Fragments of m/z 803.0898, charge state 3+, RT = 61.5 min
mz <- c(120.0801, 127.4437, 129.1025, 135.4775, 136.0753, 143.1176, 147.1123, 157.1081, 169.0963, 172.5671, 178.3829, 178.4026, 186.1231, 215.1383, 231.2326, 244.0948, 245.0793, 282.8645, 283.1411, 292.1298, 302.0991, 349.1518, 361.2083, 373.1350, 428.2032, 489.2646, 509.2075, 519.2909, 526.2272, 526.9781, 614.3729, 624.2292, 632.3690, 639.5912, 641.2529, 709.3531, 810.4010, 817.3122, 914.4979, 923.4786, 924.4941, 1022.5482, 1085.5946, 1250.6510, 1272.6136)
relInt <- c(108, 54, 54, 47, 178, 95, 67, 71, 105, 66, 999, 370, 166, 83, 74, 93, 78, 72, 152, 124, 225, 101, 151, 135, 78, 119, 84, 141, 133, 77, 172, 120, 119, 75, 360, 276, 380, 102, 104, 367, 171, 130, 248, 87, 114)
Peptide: [+57.0215]-VFKSLPGQNEDLVLTGYQVDK (0.65)
Neutral mass: 2406.248 Da
Assignments: 120.0801 immonium F, 129.1025 a1, 136.0753 immonium Y, 147.1123 y1, 283.1411 int PGQ, 349.1518 int GYQ, 361.2083 y3, 489.2646 y4, 519.2909 b4, 526.2272 int PGQNE, 614.3729 b5-18, 632.3690 b5, 641.2529 int PGQNED, 709.3531 y6, 810.4010 y7, 914.4979 b8, 923.4786 y8, 1022.5482 y9, 1250.6510 y11, 1272.6136 b11

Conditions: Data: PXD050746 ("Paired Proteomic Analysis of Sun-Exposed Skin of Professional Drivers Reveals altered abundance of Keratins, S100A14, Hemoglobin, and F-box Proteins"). The specimen is from Homo sapiens. Sample conditions: material: facial skin (microdermabrasion sample). Digestion was done with trypsin. Setup: Orbitrap Fusion Lumos, HCD.